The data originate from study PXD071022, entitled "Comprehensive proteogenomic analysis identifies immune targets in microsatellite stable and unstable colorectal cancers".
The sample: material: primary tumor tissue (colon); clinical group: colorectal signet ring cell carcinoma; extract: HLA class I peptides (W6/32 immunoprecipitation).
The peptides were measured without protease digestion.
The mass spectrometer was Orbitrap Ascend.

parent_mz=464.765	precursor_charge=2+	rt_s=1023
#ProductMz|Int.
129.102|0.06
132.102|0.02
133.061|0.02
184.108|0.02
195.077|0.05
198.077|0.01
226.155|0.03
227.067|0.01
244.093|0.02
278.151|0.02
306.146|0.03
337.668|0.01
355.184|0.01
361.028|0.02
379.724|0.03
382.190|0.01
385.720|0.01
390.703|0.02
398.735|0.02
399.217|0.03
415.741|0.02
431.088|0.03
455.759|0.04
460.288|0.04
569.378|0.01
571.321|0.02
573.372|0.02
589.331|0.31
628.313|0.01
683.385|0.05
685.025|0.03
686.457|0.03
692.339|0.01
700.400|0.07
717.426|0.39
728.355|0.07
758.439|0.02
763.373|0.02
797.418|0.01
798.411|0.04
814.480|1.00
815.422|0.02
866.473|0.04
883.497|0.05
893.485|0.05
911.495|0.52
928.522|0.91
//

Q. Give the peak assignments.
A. {"132.10": "y1 +L", "460.29": "y4 +RTA", "589.33": "y5 +E", "717.43": "y6 +K", "814.48": "y7 +P", "399.22": "b7(2+)", "571.32": "y5-18", "700.40": "y6-17", "398.74": "y7-18(2+)", "195.08": "b2-17", "355.18": "b6-17(2+)", "390.70": "b7-17(2+)", "184.11": "a2", "455.76": "prec-18(2+)", "928.52": "prec", "226.16": "int. PK", "683.39": "int. PKERTA"}

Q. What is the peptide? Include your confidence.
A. NPKERTAL
Match confidence: 99%

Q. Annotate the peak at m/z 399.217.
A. mz=399.217; ion=b7(2+); description=the first 7 residues (NPKERTA), charge 2+

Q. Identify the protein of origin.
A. Structural maintenance of chromosomes protein 1A (SMC1A, Q14683), residues 147 to 154.

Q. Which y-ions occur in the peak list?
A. y1, y4, y5, y6 and y7.